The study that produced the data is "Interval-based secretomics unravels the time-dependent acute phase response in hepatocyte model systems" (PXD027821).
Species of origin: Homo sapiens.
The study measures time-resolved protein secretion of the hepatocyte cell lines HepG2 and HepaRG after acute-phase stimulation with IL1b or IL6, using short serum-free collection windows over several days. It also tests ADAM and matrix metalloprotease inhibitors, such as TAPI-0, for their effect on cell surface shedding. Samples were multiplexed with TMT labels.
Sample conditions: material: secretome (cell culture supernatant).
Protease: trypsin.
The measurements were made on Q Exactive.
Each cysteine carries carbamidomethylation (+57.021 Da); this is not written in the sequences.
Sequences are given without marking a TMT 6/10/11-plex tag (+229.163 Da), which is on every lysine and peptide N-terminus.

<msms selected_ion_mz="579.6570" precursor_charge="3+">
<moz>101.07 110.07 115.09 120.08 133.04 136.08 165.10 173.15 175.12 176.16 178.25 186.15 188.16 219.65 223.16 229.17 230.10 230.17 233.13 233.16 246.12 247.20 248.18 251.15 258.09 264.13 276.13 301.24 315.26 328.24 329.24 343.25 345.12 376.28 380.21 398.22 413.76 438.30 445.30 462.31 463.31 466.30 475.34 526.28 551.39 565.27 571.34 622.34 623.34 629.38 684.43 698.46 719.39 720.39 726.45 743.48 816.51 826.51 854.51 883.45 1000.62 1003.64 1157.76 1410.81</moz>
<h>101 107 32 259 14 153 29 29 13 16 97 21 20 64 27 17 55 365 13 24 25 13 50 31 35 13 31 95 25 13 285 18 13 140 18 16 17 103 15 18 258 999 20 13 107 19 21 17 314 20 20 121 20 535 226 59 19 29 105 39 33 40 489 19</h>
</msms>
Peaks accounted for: 376.28 y1 +K | 463.31 y2 +S | 623.34 y3 +C | 720.39 y4 +P | 883.45 y5 +Y | 329.24 b1 +V | 466.30 b2 +H | 726.45 b4 +LF | 854.51 b5 +Q | 445.30 y2-H2O | 223.16 y2-H2O(2+) | 301.24 a1 | 438.30 a2 | 551.39 a3 | 698.46 a4 | 826.51 a5 | 230.10 internal-PC-CO | 251.15 internal-HL | 258.09 internal-PC | 276.13 internal-FQ | 345.12 internal-PCS | 398.22 internal-HLF | 526.28 internal-HLFQ | 101.07 Imm-Q | 110.07 Imm-H | 120.08 Imm-F | 133.04 Imm-C(cam) | 136.08 Imm-Y | 230.17 cleaved tag
Match: VHLFQYPCSK
Reliability: 0.99
Mods: only the fixed ones | Precursor error: +0.4 ppm | Matched intensity: 77% | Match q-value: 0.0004 | Organism: Homo sapiens | Order not shown by the fragments: L3-F4